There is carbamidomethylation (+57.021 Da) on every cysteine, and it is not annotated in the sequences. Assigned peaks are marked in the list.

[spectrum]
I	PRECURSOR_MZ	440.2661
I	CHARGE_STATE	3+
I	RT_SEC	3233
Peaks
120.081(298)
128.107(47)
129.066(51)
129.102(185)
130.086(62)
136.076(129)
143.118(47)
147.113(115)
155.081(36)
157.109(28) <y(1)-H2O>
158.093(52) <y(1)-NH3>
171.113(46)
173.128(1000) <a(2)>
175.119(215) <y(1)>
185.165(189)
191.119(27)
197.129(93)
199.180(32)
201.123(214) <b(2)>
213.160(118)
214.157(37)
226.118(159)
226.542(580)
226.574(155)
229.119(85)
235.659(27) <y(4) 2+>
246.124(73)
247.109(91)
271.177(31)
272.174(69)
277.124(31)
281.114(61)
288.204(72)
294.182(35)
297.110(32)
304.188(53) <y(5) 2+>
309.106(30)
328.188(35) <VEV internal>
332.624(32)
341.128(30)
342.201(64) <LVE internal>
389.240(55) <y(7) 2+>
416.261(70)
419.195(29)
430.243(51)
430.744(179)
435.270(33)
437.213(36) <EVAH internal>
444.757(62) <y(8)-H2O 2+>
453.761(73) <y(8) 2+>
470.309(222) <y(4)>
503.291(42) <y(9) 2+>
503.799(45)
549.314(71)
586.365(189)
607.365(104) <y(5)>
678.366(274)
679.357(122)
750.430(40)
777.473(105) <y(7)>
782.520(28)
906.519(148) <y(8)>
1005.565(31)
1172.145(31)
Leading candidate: SILVEVAHPVVR
Match confidence: firm
Molecular formula: C60H103N17O16
Calculated mass: 1317.7769 Da
Explained intensity: 37%
Bond coverage: 7 of 11
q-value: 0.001
Taxon: Fervidobacterium changbaicum
Precursor neutral mass: 1317.776 Da
Peptide ends: one end was not made by the enzyme
Residues the ladder does not order: S1-I2, V6-A7, P9-V11

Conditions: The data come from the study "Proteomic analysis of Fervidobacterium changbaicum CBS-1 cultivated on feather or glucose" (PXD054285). Sampled organism(s): Fervidobacterium changbaicum. Protease used: trypsin. Measured on Orbitrap Exploris 480.